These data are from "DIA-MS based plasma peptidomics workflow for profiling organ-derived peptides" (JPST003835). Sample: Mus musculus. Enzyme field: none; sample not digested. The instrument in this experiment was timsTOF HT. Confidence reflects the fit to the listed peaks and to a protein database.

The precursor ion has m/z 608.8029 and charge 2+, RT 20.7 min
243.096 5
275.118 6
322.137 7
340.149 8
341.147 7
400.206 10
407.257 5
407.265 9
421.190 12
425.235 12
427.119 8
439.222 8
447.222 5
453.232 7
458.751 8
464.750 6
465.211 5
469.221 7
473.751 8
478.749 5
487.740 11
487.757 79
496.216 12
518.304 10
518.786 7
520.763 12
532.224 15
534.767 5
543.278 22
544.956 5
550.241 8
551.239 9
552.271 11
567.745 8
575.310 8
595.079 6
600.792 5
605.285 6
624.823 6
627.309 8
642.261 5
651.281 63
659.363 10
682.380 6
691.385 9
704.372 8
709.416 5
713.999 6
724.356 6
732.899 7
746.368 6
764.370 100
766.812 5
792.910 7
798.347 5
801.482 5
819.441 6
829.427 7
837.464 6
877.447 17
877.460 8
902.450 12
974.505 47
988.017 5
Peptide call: [Acetyl]-AEPLLTEHQH - 99%
PTMs: acetylation on the N-terminus | Bond coverage: 7 of 9 | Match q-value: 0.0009 | Organism: Mus musculus | Neutral mass: 1215.591 Da | Order not shown by the fragments: H8-H10
Ions assigned: 764.370: y6, 487.757: y8 2+, 651.281: y5, 974.505: y8, 543.278: y9-H2O 2+, 877.447: y7, 532.224: y4-H2O, 425.235: a4, 496.216: TEHQ internal, 421.190: y3, 552.271: y9 2+, 340.149: b3, 439.222: y7 2+, 550.241: y4, 322.137: b3-H2O, 453.232: b4, 746.368: y6-H2O, 243.096: b2, 478.749: y8-H2O 2+